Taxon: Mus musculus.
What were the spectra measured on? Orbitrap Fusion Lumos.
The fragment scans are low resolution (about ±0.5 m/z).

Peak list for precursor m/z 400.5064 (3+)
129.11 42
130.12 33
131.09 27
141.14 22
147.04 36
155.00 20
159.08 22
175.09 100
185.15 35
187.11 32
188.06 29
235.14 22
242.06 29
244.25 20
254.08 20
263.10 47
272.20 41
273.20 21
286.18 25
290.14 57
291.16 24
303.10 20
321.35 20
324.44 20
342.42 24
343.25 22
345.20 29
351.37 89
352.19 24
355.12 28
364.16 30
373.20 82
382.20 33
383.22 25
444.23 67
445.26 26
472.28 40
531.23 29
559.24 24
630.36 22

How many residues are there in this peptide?
It has 10 residues.

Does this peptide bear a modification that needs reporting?
Yes. Modification entry: phosphorylation on S6.

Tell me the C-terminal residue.
Arginine [R].

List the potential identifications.
RESVVS(ph)GDDR
Confidence in the match: confident, 99%
Runners-up: nothing close

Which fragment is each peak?
129.11 is a1; 175.09 is y1; 187.11 is b3(2+); 286.18 is b2 or b5(2+); 290.14 is y2; 345.20 is a3; 373.20 is b3; 472.28 is b4; 531.23 is y5-98

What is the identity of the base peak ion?
mz=175.09; ion=y1; description=the last residue (R), charge 1+